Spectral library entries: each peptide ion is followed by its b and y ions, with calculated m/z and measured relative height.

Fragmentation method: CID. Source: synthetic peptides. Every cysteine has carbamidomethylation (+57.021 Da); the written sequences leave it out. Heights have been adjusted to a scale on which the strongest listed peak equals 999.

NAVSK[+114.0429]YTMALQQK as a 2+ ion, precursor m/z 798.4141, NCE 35
275.171/90 [y2]
285.156/260 [b3]
372.188/70 [b4]
403.230/180 [y3]
491.755/10 [y8^2+]
516.314/360 [y4]
540.761/20 [b9^2+]
587.351/549 [y5]
597.303/70 [b10^2+]
612.824/110 [y9^2+]
614.326/180 [b5]
656.340/729 [y10^2+]
661.332/120 [b11^2+]
705.874/939 [y11^2+]
718.392/470 [y6]
725.361/140 [b12^2+]
741.393/779 [y12^2+]
777.389/340 [b6]
819.439/709 [y7]
878.437/180 [b7]
982.503/999 [y8]
1009.477/280 [b8]
1080.514/230 [b9]
1193.598/410 [b10]
1224.641/240 [y9]
1311.673/909 [y10]
1321.657/240 [b11]
1410.741/60 [y11]
1449.715/110 [b12]

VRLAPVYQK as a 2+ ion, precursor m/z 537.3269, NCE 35
256.177/60 [b2]
269.155/30 [y4^2+]
275.171/110 [y2]
317.682/10 [y5^2+]
318.713/10 [b6^2+]
353.200/20 [y6^2+]
369.261/30 [b3]
400.245/140 [b7^2+]
409.742/20 [y7^2+]
438.235/250 [y3]
440.298/260 [b4]
464.274/70 [b8^2+]
487.793/30 [y8^2+]
634.356/190 [y5]
636.419/999 [b6]
705.393/50 [y6]
799.482/769 [b7]
818.477/130 [y7]
927.541/599 [b8]

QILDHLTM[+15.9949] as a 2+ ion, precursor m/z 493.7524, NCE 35
166.053/999 [y1]
242.150/228 [b2]
267.101/799 [y2]
355.234/86 [b3]
360.706/29 [b6^2+]
373.181/657 [y6^2+]
380.185/285 [y3]
411.229/57 [b7^2+]
429.723/57 [y7^2+]
470.261/314 [b4]
517.244/200 [y4]
632.271/628 [y5]
720.404/171 [b6]
745.355/913 [y6]
821.452/285 [b7]
858.439/57 [y7]

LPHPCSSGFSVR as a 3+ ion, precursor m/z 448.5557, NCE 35
175.119/120 [y1]
181.113/80 [y3^2+]
211.144/70 [b2]
223.132/20 [b4^2+]
254.648/260 [y4^2+]
274.187/220 [y2]
283.158/100 [y5^2+]
303.147/180 [b5^2+]
326.674/180 [y6^2+]
346.663/90 [b6^2+]
348.203/450 [b3]
361.219/999 [y3]
370.190/240 [y7^2+]
390.179/400 [b7^2+]
418.690/330 [b8^2+]
492.224/370 [b9^2+]
498.732/959 [y9^2+]
508.288/480 [y4]
535.740/110 [b10^2+]
565.309/789 [y5]
567.261/150 [y10^2+]
585.274/150 [b11^2+]
605.286/110 [b5]
615.788/889 [y11^2+]
652.341/190 [y6]
692.318/80 [b6]
739.373/120 [y7]
779.350/140 [b7]
836.372/160 [b8]
983.440/30 [b9]
996.457/20 [y9]

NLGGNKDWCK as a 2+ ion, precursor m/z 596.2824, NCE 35
228.134/20 [b2]
307.143/150 [y2]
342.177/40 [b4]
425.697/40 [y6^2+]
443.214/20 [b8^2+]
454.208/70 [y7^2+]
456.220/10 [b5]
482.719/130 [y8^2+]
493.223/430 [y3]
523.230/20 [b9^2+]
539.261/999 [y9^2+]
584.315/130 [b6]
608.250/240 [y4]
699.342/260 [b7]
850.388/140 [y6]
885.421/110 [b8]
964.431/20 [y8]
1045.452/160 [b9]

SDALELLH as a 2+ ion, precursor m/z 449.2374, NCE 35
156.077/50 [y1]
203.066/433 [b2]
256.147/17 [y4^2+]
269.161/67 [y2]
274.103/433 [b3]
312.689/17 [y5^2+]
348.208/133 [y6^2+]
382.245/666 [y3]
387.187/383 [b4]
405.721/100 [y7^2+]
511.287/999 [y4]
516.230/150 [b5]
624.372/500 [y5]
629.314/67 [b6]
695.409/716 [y6]
742.398/50 [b7]
810.436/17 [y7]